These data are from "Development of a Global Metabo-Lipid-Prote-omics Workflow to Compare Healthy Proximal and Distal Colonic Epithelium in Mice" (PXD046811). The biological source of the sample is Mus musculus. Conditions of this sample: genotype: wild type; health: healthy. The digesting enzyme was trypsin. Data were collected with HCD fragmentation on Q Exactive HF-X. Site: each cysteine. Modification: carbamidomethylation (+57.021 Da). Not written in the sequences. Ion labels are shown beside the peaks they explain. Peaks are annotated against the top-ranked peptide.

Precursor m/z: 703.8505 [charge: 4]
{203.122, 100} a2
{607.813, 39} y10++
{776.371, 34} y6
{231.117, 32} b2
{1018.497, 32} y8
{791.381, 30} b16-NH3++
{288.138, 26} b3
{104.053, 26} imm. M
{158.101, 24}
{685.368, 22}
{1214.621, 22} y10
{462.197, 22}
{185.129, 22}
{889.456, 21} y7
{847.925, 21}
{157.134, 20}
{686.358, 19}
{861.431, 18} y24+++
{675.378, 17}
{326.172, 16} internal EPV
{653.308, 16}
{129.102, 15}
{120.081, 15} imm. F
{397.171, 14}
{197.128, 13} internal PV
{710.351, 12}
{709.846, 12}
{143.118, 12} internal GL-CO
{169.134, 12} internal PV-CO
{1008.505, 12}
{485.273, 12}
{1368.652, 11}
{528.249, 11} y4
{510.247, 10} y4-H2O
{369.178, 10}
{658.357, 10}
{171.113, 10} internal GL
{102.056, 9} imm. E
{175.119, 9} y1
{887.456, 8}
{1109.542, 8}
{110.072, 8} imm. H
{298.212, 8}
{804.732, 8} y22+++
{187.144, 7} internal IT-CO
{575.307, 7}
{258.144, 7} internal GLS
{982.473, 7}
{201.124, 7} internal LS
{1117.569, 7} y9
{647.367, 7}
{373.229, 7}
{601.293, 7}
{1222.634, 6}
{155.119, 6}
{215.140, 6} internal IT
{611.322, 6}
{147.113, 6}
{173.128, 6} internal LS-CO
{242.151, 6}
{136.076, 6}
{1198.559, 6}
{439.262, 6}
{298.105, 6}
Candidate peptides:
- MVGLSVGQMHATGLSEPVEITFSHER [highly likely]
PTMs: none; Precursor mass error: +1.6 ppm; Cleavages seen: 10 of 25; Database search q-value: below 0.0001; Order not shown by the fragments: M1-V2, S5-E16, T21-F22, S23-E25